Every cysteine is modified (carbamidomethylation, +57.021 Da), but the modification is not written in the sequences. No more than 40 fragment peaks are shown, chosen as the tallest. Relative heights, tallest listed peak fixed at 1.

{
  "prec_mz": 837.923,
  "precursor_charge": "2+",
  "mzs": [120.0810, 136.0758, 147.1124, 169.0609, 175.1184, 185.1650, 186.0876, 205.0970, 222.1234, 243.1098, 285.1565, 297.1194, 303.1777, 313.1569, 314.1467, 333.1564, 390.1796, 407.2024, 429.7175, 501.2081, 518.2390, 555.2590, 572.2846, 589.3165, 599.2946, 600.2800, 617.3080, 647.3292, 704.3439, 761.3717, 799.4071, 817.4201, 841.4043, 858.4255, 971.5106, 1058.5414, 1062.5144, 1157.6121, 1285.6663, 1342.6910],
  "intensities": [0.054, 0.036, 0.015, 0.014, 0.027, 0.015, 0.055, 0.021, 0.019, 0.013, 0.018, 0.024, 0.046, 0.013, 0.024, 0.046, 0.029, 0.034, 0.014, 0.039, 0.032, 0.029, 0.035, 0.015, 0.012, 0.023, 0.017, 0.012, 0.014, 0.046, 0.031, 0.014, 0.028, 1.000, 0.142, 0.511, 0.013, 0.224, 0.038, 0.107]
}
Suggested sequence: FGQGQVSLPGGCAIGAR
ID confidence: 0.99
Calculated monoisotopic mass: 1673.8308 Da | Explained intensity: 86% | Bonds covered: 11 of 16 | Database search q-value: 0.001 | Neutral mass: 1673.831 Da
Ion assignments: 120.0810 (immonium F), 175.1184 (y1), 186.0876 (int(GQ)), 205.0970 (b2), 243.1098 (int(GQG)), 285.1565 (int(GQV)), 303.1777 (y3), 314.1467 (int(QGQ)), 333.1564 (b3), 390.1796 (b4), 429.7175 (y9(2+)), 501.2081 (b5-NH3), 518.2390 (b5), 599.2946 (b6-H2O), 600.2800 (b6-NH3), 617.3080 (b6), 647.3292 (y6), 704.3439 (b7), 761.3717 (y8), 799.4071 (b8-H2O), 817.4201 (b8), 841.4043 (y9-NH3), 858.4255 (y9), 1058.5414 (y11), 1157.6121 (y12), 1285.6663 (y13), 1342.6910 (y14)

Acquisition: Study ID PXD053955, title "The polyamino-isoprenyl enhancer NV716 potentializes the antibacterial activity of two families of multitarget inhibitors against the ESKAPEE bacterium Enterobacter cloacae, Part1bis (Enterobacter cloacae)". Sample source (organism): Enterobacter cloacae. Experimental condition: strain: ATCC 23355; material: cell lysate; extract: streptavidin enrichment of click-labelled proteins. Proteins were subjected to digestion with trypsin. The measurements were made on Q Exactive Plus. Note that fragments of known charge are reported as if singly charged.